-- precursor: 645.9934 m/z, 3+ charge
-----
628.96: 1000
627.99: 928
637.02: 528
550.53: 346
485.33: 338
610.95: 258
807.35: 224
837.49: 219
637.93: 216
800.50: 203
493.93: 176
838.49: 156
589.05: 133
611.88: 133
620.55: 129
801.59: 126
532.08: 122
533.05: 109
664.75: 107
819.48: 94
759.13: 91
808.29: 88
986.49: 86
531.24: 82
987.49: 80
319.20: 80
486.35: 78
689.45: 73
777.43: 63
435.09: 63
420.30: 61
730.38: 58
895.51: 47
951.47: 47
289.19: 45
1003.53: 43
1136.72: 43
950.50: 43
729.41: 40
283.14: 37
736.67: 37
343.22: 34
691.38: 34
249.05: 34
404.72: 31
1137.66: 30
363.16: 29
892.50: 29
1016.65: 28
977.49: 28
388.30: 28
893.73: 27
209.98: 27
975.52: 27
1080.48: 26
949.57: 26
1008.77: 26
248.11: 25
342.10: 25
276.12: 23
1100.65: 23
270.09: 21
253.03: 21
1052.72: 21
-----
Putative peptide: [Carbamidomethyl]-KAEETIAWLDSNTTATK 25%; or KAE[Carbamidomethyl]ETIAWLDSNTTATK 20%; or KAEE[Carbamidomethyl]TIAWLDSNTTATK 20%; or K[Carbamidomethyl]AEETIAWLDSNTTATK 5%
Fragment matches (first sequence):
248.11	y2
319.20	y3
420.30	y4
837.49	y8
950.50	y9
1136.72	y10
729.41	b6
800.50	b7
986.49	b8
493.93	b8 2+
550.53	b9 2+
759.13	b13 2+
895.51	b16 2+
819.48	y8-H2O
801.59	b7 isotope
1137.66	y10 isotope

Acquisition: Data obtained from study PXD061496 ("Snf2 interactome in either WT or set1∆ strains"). This one is from Saccharomyces cerevisiae. The study asks whether the histone H3K4 methyltransferase complex SET1C/COMPASS interacts with and methylates the SWI/SNF remodeler subunit Snf2 in vivo. GFP-tagged Snf2 was affinity-purified with GFP nanobodies from wild-type and set1 deletion yeast strains (three biological replicates each, plus untagged controls), and co-purifying proteins and modifications were identified by LC-MS/MS. Sample details: material: Snf2-GFP affinity purification; extract: GFP nanobody pull-down, in-gel trypsin digest. The digesting enzyme was trypsin. The instrument in this experiment was Orbitrap Fusion. Expect fragment mass errors of up to 0.5 m/z.